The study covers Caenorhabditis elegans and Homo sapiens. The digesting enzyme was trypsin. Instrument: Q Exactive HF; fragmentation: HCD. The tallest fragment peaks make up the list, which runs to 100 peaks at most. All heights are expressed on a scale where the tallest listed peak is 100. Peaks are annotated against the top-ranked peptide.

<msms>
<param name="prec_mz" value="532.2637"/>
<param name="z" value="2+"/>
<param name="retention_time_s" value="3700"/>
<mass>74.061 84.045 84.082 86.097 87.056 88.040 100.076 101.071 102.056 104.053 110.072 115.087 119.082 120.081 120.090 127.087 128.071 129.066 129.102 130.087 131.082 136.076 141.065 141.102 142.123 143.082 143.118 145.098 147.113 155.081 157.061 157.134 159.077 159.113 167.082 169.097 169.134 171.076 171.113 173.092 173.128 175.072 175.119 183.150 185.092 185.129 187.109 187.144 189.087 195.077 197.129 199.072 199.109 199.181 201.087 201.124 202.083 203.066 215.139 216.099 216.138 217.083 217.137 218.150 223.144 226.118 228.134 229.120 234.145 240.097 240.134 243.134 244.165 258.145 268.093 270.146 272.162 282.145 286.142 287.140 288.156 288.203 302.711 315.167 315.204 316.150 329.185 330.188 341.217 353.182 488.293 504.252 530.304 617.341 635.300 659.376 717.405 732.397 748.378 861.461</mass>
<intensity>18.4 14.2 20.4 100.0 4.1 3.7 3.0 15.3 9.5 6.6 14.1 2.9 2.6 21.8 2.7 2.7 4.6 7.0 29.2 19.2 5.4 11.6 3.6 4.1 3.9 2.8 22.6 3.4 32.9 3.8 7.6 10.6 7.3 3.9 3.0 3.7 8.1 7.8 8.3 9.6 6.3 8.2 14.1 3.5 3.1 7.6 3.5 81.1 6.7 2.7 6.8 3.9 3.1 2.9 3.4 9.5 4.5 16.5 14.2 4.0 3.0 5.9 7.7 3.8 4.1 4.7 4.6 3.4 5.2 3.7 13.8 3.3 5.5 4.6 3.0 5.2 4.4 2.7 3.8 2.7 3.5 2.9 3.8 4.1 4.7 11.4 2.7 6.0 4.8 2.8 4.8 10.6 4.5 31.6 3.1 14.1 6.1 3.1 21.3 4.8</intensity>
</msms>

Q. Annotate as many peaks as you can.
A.
84.045 immonium Q-NH3
86.097 immonium L/I
87.056 immonium N
88.040 immonium D
101.071 immonium Q
104.053 immonium M
175.072 a2
203.066 b2
288.156 a3
288.203 y2
316.150 b3
530.304 y4
617.341 y5
748.378 y6
861.461 y7

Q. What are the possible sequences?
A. SDLMSNQRI
Assignment confidence: near certain, 98%
Also possible: nothing close

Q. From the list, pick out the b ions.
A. b2 and b3.

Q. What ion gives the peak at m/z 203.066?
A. You are looking at b2 at m/z 203.066, which corresponds to the first 2 residues (SD), charge 1+.

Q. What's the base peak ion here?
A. The peak at m/z 86.097 comes from immonium L/I, that is, the immonium ion of leucine or isoleucine.